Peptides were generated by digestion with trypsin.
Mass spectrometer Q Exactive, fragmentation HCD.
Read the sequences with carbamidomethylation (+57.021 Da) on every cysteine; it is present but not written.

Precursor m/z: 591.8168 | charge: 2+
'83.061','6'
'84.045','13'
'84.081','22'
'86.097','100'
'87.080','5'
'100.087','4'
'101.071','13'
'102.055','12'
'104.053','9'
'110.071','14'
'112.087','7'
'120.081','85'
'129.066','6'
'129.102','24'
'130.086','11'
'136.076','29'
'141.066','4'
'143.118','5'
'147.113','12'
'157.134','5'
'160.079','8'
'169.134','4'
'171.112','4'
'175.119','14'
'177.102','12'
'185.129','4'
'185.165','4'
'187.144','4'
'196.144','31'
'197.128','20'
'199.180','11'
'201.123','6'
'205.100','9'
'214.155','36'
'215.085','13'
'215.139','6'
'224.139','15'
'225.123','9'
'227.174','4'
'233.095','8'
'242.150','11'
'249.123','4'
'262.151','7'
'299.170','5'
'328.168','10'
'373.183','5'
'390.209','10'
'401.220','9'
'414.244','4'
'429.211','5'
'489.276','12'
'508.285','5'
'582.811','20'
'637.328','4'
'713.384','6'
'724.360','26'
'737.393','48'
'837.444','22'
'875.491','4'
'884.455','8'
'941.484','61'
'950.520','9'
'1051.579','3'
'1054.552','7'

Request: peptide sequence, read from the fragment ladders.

For precursor m/z 591.8168 and charge 2+: neutral mass 1181.619 Da.

From a start of water plus a proton (19.018), the y ions read from the C-terminal end:
y1 175.119: +156.101 = R
y2 262.151: +87.032 = S
y3 390.209: +128.058 = Q
y4 489.276: +99.067 = V
y6 737.393: +248.117 = a mass that would fit F + T
y7 884.455: +147.062 = F
y8 941.484: +57.029 = G
From the final y ion to the full peptide (MH+): 241.14 = a mass that would fit L/I + Q

Take a proton (1.007) as the start and read the b series from the N-terminus:
b2 242.150: +241.143 = a mass that would fit L/I + Q
b3 299.170: +57.020 = G

So far the sequence reads <241.143>GF<248.117>VQSR, with masses in place of the unread parts.

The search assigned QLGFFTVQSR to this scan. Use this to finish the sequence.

QL accounts for the 241.143 gap (calc. 241.143).
FT accounts for the 248.117 gap (calc. 248.116).
Calculated mass 1181.619 Da; observed 1181.619 Da.

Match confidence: 0.99
Assigned peaks:
175.119  y_1
262.151  y_2
390.209  y_3
489.276  y_4
737.393  y_6
884.455  y_7
941.484  y_8
242.150  b_2
299.170  b_3
373.183  y_3-NH3
224.139  b_2-H2O
225.123  b_2-NH3
429.211  b_4-NH3
101.071  a_1
214.155  a_2
582.811  precursor-H2O 2+
143.118  int. LG-CO
171.112  int. LG
201.123  int. TV
249.123  int. FT
84.045  imm. Q-NH3
86.097  imm. L/I
112.087  imm. R-NH3
120.081  imm. F